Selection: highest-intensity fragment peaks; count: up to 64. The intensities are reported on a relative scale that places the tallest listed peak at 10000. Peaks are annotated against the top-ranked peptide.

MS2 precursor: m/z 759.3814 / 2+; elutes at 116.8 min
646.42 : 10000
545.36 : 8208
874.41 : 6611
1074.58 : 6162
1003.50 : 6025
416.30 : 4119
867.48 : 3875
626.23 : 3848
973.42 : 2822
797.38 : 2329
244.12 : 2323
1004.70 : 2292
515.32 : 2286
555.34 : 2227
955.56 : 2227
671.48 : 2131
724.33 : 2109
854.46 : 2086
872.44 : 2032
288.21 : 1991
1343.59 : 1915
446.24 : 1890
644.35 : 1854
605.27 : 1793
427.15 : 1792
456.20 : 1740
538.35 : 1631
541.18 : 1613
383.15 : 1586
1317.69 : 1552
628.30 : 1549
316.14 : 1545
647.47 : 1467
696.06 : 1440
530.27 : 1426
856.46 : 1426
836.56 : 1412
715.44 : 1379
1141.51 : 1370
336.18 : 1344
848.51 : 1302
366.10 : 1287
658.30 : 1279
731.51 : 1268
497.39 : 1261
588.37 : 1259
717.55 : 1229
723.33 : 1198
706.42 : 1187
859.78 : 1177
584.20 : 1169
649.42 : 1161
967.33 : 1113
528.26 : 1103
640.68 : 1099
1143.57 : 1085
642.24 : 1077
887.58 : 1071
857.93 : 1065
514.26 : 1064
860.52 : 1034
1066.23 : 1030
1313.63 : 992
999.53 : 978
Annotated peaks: 416.30 -> y3, 545.36 -> y4, 646.42 -> y5, 874.41 -> y7, 1003.50 -> y8, 1074.58 -> y9, 1317.69 -> y11, 316.14 -> b3, 515.32 -> b5, 644.35 -> b6, 872.44 -> b8, 973.42 -> b9, 1343.59 -> b12, 856.46 -> y7-H2O, 427.15 -> b4-NH3, 626.23 -> b6-H2O, 854.46 -> b8-H2O, 955.56 -> b9-H2O, 288.21 -> y2 or a3, 647.47 -> y5 13C
Possible sequences:
  SIDQAEDLTEQLR | 99%
Monoisotopic mass: 1516.7369 Da
Mass error: +7.5 ppm
Matched intensity: 52%
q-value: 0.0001
Observed mass: 1516.748 Da
Residues whose order the peaks leave open: S1-I2, D7-L8, Q11-L12

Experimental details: The sample originates from Leishmania donovani. The sample was digested using trypsin. The experiment used LTQ Orbitrap Velos as its mass spectrometer. Fragment m/z values are accurate only to about 0.5.